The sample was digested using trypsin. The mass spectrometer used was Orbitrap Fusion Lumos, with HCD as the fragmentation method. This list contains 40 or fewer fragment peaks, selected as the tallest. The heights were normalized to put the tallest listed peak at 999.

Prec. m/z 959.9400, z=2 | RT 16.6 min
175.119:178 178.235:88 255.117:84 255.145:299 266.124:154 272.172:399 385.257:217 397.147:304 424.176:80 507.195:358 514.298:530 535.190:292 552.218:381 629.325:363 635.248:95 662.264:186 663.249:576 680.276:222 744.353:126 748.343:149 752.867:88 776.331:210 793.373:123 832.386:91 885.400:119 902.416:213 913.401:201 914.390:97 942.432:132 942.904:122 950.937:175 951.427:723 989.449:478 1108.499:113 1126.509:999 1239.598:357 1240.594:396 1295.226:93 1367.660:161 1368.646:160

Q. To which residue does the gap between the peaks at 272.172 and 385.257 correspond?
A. The two peaks differ by 113.085; this matches leucine or isoleucine (L/I), residue mass 113.084.

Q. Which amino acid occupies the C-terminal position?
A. Arginine [R].

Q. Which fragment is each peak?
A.
175.119,y1 +R
272.172,y2 +P
385.257,y3 +I
514.298,y4 +E
629.325,y5 +D
744.353,y6 +D
902.416,y8 +AS
989.449,y9 +S
1126.509,y10 +H
1239.598,y11 +I
1367.660,y12 +Q
752.867,y13²⁺ +H
552.218,b6
680.276,b7 +Q
255.145,y2-NH3
885.400,y8-NH3
1108.499,y10-H2O
397.147,b5-H2O
535.190,b6-NH3
662.264,b7-H2O
663.249,b7-NH3
776.331,b8-NH3
913.401,b9-NH3
950.937,parent-H2O²⁺
951.427,parent-NH3²⁺
266.124,internal-HQ
1240.594,y11+i

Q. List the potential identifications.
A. QGGGDHQIHSASDDEIPR (prob. 99%)